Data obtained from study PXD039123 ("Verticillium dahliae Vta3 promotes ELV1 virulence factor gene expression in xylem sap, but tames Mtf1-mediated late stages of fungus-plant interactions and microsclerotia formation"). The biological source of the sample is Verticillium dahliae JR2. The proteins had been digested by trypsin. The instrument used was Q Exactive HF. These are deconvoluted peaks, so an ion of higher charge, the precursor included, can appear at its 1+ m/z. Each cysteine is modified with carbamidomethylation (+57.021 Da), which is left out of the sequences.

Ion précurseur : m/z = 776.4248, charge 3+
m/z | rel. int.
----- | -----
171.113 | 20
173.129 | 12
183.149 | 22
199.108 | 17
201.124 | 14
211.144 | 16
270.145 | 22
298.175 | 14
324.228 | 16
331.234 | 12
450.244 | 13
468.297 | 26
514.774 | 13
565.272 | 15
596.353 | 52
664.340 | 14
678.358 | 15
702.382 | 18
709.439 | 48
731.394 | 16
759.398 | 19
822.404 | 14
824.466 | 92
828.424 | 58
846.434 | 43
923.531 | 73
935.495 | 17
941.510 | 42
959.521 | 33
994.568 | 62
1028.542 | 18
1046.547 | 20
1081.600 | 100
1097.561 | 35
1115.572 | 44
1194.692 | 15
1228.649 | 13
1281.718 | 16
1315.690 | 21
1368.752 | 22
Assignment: TPVGSFLGSLSSLSAVDLGAHAIK
Confidence: 0.95
Mods: none | Theoretical neutral mass: 2326.2533 Da | Matched intensity: 80% | From protein: acetyl-CoA C-acetyltransferase (BJF96_g4310, A0A2J8ECN1) | Taxon: Verticillium dahliae
Ions assigned: [(171.113, "a2"), (173.129, "int(SL-CO)"), (199.108, "b2"), (201.124, "int(SL)"), (298.175, "b3"), (331.234, "y3"), (468.297, "y4"), (596.353, "y6"), (702.382, "b7"), (709.439, "y7"), (759.398, "b8"), (824.466, "y8"), (828.424, "b9-H2O"), (846.434, "b9"), (923.531, "y9"), (941.510, "b10-H2O"), (959.521, "b10"), (994.568, "y10"), (1028.542, "b11-H2O"), (1046.547, "b11"), (1081.600, "y11"), (1115.572, "b12-H2O"), (1194.692, "y12"), (1228.649, "b13-H2O"), (1281.718, "y13"), (1315.690, "b14-H2O"), (1368.752, "y14")]